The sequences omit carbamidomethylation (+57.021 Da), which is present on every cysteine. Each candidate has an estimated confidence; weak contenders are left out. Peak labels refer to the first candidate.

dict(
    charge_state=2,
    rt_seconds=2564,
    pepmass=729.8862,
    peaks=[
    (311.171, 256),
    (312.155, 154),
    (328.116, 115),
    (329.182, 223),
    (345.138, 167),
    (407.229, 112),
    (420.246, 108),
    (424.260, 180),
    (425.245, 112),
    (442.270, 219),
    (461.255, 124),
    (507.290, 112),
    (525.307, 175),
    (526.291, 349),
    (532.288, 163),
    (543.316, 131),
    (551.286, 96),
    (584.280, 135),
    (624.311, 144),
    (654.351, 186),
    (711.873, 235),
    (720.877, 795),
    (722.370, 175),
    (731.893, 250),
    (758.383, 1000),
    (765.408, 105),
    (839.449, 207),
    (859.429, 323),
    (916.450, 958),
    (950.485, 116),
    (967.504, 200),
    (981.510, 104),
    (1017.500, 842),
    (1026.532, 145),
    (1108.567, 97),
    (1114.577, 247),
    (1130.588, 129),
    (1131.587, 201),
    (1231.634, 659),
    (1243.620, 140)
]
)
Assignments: y3+ (461.255); y4+ (532.288); y6+ (758.383); y7+ (859.429); y8+ (916.450); y9+ (1017.500); y10+ (1130.588); y11+ (1231.634); b3+ (329.182); b4+ (442.270); b5+ (543.316); b3-H2O+ (311.171); b3-NH3+ (312.155); b4-H2O+ (424.260); b4-NH3+ (425.245); b5-H2O+ (525.307); b5-NH3+ (526.291); b11-H2O+ (1108.567); precursor-H2O++ (720.877)
Peptide call: QVTITGTPEAQWK
Assignment confidence: confident
Mods: none | Precursor error: +4.4 ppm | Share of listed intensity explained: 68% | Bond coverage: 8 of 12 | Neutral mass: 1457.758 Da

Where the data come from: Sample species: Adineta vaga. Sample conditions: material: whole animal soluble protein extract. Peptides were produced with trypsin as the protease. The data come from timsTOF Pro.